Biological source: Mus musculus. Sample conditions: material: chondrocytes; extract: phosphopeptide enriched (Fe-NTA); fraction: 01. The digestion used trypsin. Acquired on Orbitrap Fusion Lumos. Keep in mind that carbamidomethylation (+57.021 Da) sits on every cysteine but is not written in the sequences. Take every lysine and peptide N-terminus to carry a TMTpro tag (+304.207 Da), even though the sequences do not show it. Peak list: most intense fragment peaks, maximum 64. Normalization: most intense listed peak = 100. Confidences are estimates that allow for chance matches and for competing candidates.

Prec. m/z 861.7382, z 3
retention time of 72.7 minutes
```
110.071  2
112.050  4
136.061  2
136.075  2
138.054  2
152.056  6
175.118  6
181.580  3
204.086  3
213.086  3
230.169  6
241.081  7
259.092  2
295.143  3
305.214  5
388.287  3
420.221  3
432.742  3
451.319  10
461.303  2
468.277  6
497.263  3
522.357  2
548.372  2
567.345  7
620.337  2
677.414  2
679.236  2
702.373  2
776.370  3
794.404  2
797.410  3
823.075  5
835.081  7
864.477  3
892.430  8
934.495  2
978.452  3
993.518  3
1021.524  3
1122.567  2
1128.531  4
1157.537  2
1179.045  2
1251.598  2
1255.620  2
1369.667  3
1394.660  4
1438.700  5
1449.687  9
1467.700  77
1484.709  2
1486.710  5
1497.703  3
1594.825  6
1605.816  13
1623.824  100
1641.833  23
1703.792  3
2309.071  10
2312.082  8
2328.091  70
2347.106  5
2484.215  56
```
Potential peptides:
- GVS(ph)GDREENSFSLNSSISSAR (confidence 0.90)
Molecular formula: C96[13C]7H169N30[15N]2O43P; Bonds covered: 10 of 20; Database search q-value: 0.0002; Protein match: Microtubule-associated protein 2 (Map2, P20357); Location: 1558-1578; Taxon: Mus musculus; Measured neutral mass: 2582.193 Da; Order not shown by the fragments: G1-V2, G4-D5, R6-E8, S10-F11, L13-S15, S16-I17, S18-A20
Interpreted peaks:
* 175.118 = y1
* 305.214 = cleaved tag
* 420.221 = y4
* 461.303 = b2
* 620.337 = y6
* 702.373 = b5-H3PO4
* 776.370 = b12-H3PO4^2
* 892.430 = y16^2
* 934.495 = y9
* 978.452 = y18^2
* 1021.524 = y10
* 1255.620 = y12
* 1369.667 = y13